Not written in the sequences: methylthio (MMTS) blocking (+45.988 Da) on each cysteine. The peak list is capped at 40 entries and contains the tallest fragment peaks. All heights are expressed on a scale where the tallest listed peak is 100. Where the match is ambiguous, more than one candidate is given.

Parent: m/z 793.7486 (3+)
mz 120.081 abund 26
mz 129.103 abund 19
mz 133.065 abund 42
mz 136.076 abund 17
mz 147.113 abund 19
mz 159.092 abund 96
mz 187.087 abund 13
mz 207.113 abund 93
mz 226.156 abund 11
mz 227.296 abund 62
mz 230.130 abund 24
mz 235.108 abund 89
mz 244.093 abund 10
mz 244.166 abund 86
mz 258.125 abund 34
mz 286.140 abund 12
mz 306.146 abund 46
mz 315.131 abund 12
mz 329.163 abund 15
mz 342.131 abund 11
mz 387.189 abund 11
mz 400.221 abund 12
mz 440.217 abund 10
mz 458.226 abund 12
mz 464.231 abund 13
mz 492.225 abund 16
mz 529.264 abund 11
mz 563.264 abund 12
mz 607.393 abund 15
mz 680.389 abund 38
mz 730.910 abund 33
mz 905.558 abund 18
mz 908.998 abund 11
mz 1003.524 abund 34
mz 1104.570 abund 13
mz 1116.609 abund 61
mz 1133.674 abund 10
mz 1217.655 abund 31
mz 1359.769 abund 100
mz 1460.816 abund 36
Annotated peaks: y1 = 147.113; y2 = 244.166; y5 = 607.393; y8 = 905.558; y10 = 1133.674; y12 = 1359.769; y12²⁺ = 680.389; y13 = 1460.816; y13²⁺ = 730.910; y17²⁺ = 908.998; b2 = 235.108; b3 = 306.146; b4 = 492.225; b5 = 563.264; y1-H2O = 129.103; y2-H2O = 226.156; a2 = 207.113; a4 = 464.231; internal-AW-CO = 230.130; internal-ADG = 244.093; internal-AW = 258.125; internal-DGI = 286.140; internal-AADG = 315.131; internal-AWA = 329.163; internal-PED = 342.131; internal-DGIT = 387.189; Imm-F = 120.081; Imm-W = 159.092
Call: SFAWAADGITPEDINALHLIPK
P(correct): 0.99
Theoretical neutral mass: 2378.2270 Da; Share of listed intensity explained: 74%; Cleavage: one end was not made by the enzyme

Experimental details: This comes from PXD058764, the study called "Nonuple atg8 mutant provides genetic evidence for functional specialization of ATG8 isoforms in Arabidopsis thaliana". Organism of origin: Arabidopsis thaliana. Sample conditions: strain: Col-0; material: seedlings, 7-day-old; extract: streptavidin pull-down of biotinylated proteins, on-bead trypsin digest. Digestion: trypsin. Precursors were fragmented using HCD; instrument: Orbitrap Exploris 480.